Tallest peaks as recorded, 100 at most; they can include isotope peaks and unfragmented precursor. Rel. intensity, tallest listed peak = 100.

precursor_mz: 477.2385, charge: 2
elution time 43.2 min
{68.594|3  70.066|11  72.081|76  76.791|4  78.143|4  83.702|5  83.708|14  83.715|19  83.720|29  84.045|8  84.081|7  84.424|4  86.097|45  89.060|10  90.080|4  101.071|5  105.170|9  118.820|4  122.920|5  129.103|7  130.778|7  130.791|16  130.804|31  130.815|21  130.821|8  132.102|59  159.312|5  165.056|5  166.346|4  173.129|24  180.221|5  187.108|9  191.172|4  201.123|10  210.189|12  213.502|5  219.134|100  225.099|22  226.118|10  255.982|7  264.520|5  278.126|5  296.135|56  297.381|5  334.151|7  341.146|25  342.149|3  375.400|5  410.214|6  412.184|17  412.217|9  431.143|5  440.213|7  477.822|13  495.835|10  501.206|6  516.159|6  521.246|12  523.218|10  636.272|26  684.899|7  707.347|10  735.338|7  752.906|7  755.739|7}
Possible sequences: {"SHAPQDVSL": 0.99}
PTMs: none
Formula: C40H64N12O15
Precursor error: +1.1 ppm
Cleavages seen: 6 of 8
Protein match: RNA-binding protein 7 (RBM7, Q9Y580)
Location: 89-97
Taxon: Homo sapiens
Order not fixed by the main ion series: S1-H2, P4-Q5
Assigned peaks:
y1+	132.102
y2+	219.134
b2+	225.099
b3+	296.135
b5+	521.246
b6+	636.272
b7+	735.338
y2-H2O+	201.123
b3-H2O+	278.126
a7+	707.347
int(VS)	187.108
int(PQ)	226.118
int(PQD)	341.146
int(APQD)	412.184
int(PQDV)	440.213
immonium P	70.066
immonium V	72.081
immonium Q-NH3	84.045
immonium L/I	86.097
immonium Q	101.071
int(PQD) 13C	342.149

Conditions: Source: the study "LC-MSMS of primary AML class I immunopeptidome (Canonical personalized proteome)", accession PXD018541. Sample source (organism): Homo sapiens. Sample conditions: material: leukemic blasts; clinical group: acute myeloid leukemia; extract: MHC class I peptides. These peptides were analyzed without prior protease digestion. What were the spectra measured on? Q Exactive HF.